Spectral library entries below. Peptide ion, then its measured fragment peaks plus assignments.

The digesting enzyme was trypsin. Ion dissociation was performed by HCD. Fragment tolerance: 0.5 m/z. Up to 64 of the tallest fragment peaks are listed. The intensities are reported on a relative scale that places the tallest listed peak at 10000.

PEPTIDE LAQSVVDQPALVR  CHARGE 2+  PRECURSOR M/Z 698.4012
147.11|287,157.15|831 [y1-H2O or a2]
171.11|222,175.14|690 [y1]
185.25|1155 [b2],187.09|288
198.10|644,200.10|550
216.22|738,252.20|217
269.27|449,270.28|296
274.25|291 [y2],280.07|265
282.07|781,285.32|238 [a3]
287.20|618,313.27|1322 [b3]
315.17|467,323.17|270
353.30|532,354.21|405
355.34|228,365.13|225
368.20|619,369.21|422
371.28|323,372.07|250
378.28|270,382.27|883 [b4-H2O]
387.30|225 [y3],400.41|890 [b4]
449.47|231 [y8^2],453.22|274
454.20|510,464.29|281
471.29|417,481.38|1276 [b5-H2O]
482.34|224,499.40|522 [b5]
510.98|511,512.26|242
525.70|241,538.21|480
555.51|3357 [y5],566.98|267
597.43|770,665.35|378
666.57|543 [y6-NH3],683.47|3420 [y6]
684.46|936 [y6 13C],781.64|227 [y7-NH3]
798.61|4053 [y7],799.57|462 [y7 13C]
823.20|217,897.67|10000 [y8]
898.67|2515 [y8 13C],996.74|2510 [y9]
997.78|384 [y9 13C],1083.85|4346 [y10]
1084.92|1106 [y10 13C],1194.87|233 [y11-NH3]
1211.93|235 [y11],1282.80|303 [y12]
Estimated probability: 99%